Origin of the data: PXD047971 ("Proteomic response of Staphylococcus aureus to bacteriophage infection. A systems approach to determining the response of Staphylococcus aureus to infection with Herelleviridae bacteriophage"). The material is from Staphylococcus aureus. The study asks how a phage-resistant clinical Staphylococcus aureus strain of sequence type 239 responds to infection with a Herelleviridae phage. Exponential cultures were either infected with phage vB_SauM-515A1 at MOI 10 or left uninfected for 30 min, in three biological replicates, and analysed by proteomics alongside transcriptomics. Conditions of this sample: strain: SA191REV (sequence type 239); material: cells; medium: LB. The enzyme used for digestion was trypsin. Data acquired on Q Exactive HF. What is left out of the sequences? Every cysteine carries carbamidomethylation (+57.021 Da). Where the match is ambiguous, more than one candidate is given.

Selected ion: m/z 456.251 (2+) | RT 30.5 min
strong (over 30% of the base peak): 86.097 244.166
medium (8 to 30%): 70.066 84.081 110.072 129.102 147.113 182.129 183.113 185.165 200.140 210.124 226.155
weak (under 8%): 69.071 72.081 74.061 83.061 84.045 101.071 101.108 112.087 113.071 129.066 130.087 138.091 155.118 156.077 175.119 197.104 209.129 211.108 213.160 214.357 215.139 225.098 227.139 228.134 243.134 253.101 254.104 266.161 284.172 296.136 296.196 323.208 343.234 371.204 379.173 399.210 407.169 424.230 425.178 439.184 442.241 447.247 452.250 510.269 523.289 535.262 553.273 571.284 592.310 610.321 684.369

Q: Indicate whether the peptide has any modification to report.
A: None.

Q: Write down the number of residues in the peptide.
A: 8 residues.

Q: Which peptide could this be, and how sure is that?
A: QVIEASHK
Certainty: 0.99
Alternatives: none found

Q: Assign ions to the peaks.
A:
| m/z | ion |
|---|---|
| 72.081 | imm. V |
| 84.045 | imm. E-H2O |
| 84.081 | imm. K-NH3 |
| 86.097 | imm. L/I |
| 101.071 | a1 |
| 101.108 | imm. K |
| 110.072 | imm. H |
| 129.102 | y1-H2O |
| 130.087 | y1-NH3 |
| 147.113 | y1 |
| 200.140 | a2 |
| 210.124 | b2-H2O |
| 211.108 | b2-NH3 |
| 228.134 | b2 |
| 266.161 | y2-H2O |
| 284.172 | y2 |
| 296.136 | int(ASH) |
| 323.208 | b3-H2O |
| 371.204 | y3 |
| 424.230 | y4-H2O |
| 425.178 | int(EASH) |
| 442.241 | y4 |
| 447.247 | precursor-H2O^2 |
| 452.250 | b4-H2O |
| 523.289 | b5-H2O |
| 553.273 | y5-H2O |
| 571.284 | y5 |
| 610.321 | b6-H2O |
| 684.369 | y6 |

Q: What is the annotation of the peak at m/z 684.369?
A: The annotation at m/z 684.369 is y6, which stands for the last 6 residues (IEASHK), charge 1+.

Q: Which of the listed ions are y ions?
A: y1, y2, y3, y4, y5 and y6.

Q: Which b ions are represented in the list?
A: b2.

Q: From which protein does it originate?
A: Phosphoenolpyruvate-protein phosphotransferase (ptsI, P51183), residues 489 to 496; number of other genes with the same peptide: 3.